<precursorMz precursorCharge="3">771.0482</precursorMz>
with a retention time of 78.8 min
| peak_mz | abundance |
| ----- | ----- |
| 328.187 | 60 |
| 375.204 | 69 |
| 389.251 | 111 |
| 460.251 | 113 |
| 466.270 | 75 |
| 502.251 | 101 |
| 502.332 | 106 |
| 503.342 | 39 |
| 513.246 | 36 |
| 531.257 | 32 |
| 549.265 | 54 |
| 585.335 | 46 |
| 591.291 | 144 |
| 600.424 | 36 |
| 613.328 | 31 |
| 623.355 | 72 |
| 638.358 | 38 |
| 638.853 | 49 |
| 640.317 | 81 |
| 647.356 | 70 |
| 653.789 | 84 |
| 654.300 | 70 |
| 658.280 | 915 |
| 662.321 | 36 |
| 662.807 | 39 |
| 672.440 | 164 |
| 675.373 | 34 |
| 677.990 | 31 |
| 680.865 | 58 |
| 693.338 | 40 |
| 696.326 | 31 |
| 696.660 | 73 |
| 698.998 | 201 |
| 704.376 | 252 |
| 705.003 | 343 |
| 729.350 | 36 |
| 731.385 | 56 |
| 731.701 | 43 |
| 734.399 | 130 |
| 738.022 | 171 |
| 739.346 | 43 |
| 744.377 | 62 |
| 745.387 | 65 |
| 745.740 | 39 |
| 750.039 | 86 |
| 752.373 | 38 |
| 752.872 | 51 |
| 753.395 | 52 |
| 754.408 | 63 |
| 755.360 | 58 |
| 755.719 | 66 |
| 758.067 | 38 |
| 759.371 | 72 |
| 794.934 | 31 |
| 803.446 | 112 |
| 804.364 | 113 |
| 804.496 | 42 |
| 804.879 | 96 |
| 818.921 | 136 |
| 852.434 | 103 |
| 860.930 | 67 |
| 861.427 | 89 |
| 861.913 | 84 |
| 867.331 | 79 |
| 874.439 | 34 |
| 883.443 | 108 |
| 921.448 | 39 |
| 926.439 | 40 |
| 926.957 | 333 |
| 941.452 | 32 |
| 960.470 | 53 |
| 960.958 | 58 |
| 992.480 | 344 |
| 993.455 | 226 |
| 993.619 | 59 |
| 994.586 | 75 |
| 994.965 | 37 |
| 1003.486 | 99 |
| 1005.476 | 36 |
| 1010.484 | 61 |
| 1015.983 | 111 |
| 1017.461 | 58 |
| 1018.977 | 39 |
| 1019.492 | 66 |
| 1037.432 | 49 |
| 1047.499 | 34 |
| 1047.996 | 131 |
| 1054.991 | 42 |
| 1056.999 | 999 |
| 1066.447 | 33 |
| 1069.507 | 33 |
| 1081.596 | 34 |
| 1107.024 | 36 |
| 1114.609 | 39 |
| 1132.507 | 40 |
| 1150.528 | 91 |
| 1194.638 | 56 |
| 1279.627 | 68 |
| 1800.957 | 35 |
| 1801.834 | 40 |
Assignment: VVEMSEFEDAKDKVLMGVER
Certainty: 99%
Other possibilities: nothing close
Monoisotopic mass: 2310.1236 Da
Precursor mass error: -0.3 ppm
Bonds covered: 14 of 19
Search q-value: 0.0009
Precursor neutral mass: 2310.123 Da
Order not fixed by the main ion series: A10-D12, G17-R20
Annotated peaks: 460.251 y4, 591.291 y5, 704.376 y6, 803.446 y7, 466.270 y8++, 623.355 y11++, 680.865 y12++, 745.387 y13++, 818.921 y14++, 883.443 y15++, 926.957 y16++, 992.480 y17++, 1056.999 y18++, 705.003 y18+++, 738.022 y19+++, 328.187 b3, 1066.447 b9, 860.930 b15++, 926.439 b16++, 874.439 y15-H2O++, 1047.996 y18-H2O++, 804.364 b7-H2O, 861.427 b15++ iso1

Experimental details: Recorded for this sample: organism: acid mine drainage microbial community; material: biofilm; time: time point 0; setting: laboratory bioreactor, 40 °C, aerobic. The protease here was trypsin. The measurements used LTQ Orbitrap Velos as the mass spectrometer and CID for fragmentation.